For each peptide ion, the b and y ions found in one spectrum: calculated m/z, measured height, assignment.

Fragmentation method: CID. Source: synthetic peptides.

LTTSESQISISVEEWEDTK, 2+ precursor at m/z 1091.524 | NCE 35
363.1874	20	y3
492.2300	50	y4
532.2613	20	b5
678.3093	110	y5
747.3519	60	b7
807.3519	140	y6
825.8965	60	y14^2+
860.4360	150	b8
936.3945	280	y7
947.4680	50	b9
984.4576	50	y17^2+
1034.9814	10	y18^2+
1035.4629	160	y8
1060.5521	130	b10
1122.4950	999	y9
1147.5841	30	b11
1235.5790	180	y10
1246.6525	20	b12
1322.6111	859	y11
1375.6951	20	b13
1435.6951	210	y12
1504.7377	20	b14
1563.7537	50	y13
1650.7858	110	y14
1690.8170	20	b15
1779.8284	20	y15
1819.8596	20	b16
1934.8866	30	b17

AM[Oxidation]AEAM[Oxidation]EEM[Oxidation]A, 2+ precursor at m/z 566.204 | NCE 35
219.0798	129	b2
237.0903	193	y2
290.1169	129	b3
366.1329	129	y3
419.1595	451	b4
490.1966	644	b5
495.1755	999	y4
637.2320	934	b6
642.2109	322	y5
713.2480	451	y6
766.2746	322	b7
842.2906	193	y7
895.3172	676	b8
913.3278	161	y8

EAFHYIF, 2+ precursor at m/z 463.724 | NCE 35
166.0863	999	y1
279.1703	18	y2
381.1845	71	b6^2+
442.2336	36	y3
648.2776	18	b5
726.3610	36	y5
761.3617	589	b6

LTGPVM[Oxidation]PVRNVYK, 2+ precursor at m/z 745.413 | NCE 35
310.1761	238	y2
484.2733	95	b9^2+
523.2875	48	y4
590.8290	190	b11^2+
609.8368	285	y10^2+
615.3171	143	b6
638.3475	999	y11^2+
672.3607	190	b12^2+
679.3886	238	y5
688.8714	333	y12^2+
875.5098	666	y7
967.5394	95	b9
1022.5452	190	y8
1180.6506	380	b11
1275.6877	48	y11
1343.7140	190	b12

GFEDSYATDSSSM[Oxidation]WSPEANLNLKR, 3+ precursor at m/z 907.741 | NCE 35
334.1397	20	b3
414.7561	20	y7^2+
449.1667	40	b4
527.8038	210	y9^2+
530.3409	20	y4
536.1987	60	b5
571.3198	150	y10^2+
643.4250	20	y5
664.3595	80	y11^2+
699.2620	130	b6
737.8772	30	y12^2+
757.4679	20	y6
770.2991	110	b7
781.3932	110	y13^2+
824.9092	140	y14^2+
828.5050	50	y7
868.4252	300	y15^2+
871.3469	100	b8
925.9387	350	y16^2+
957.5476	20	y8
976.4625	649	y17^2+
986.3738	50	b9
1011.9811	999	y18^2+
1054.6003	20	y9
1073.4058	20	b10
1093.5128	539	y19^2+
1137.0288	250	y20^2+
1141.6324	10	y10
1160.4379	20	b11
1194.5422	420	y21^2+
1247.4698	10	b12
1259.0636	250	y22^2+
1394.5052	10	b13
1580.5846	20	b14
1667.6166	20	b15

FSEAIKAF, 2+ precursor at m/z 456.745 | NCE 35
166.0863	559	y1
235.1077	539	b2
237.1234	140	y2
239.6548	20	y4^2+
275.1734	10	y5^2+
339.6947	40	y6^2+
364.1503	250	b3
365.2183	569	y3
374.2054	250	b7^2+
383.2107	210	y7^2+
435.1874	410	b4
478.3024	330	y4
548.2715	200	b5
549.3395	589	y5
676.3665	100	b6
678.3821	999	y6
747.4036	639	b7
765.4141	240	y7

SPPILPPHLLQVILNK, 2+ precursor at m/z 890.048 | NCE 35
261.1557	10	y2
282.1448	20	b3
374.2398	30	y3
395.2289	80	b4
487.3239	30	y4
508.3130	410	b5
539.3426	20	y9^2+
586.3923	10	y5
587.8690	20	y10^2+
605.3657	10	b6
636.3953	140	y11^2+
692.9374	50	y12^2+
703.4319	20	b13^2+
714.4509	20	y6
749.4794	10	y13^2+
759.9739	20	b14^2+
798.0058	230	y14^2+
816.9954	30	b15^2+
827.5349	20	y7
846.5322	60	y15^2+
952.5615	10	b9
1065.6455	20	b10
1077.6779	30	y9
1174.7307	50	y10
1193.7041	10	b11
1271.7834	999	y11
1292.7725	40	b12
1384.8674	60	y12
1405.8566	50	b13
1497.9515	30	y13
1518.9407	30	b14
1595.0043	50	y14
1632.9835	10	b15

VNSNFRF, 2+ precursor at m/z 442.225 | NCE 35
166.0863	200	y1
214.1186	410	b2
301.1506	70	b3
322.1874	100	y2
335.6690	20	y5^2+
359.6852	90	b6^2+
392.6905	90	y6^2+
415.1936	40	b4
469.2558	200	y3
562.2620	20	b5
583.2987	150	y4
670.3307	999	y5
718.3631	220	b6
784.3737	160	y6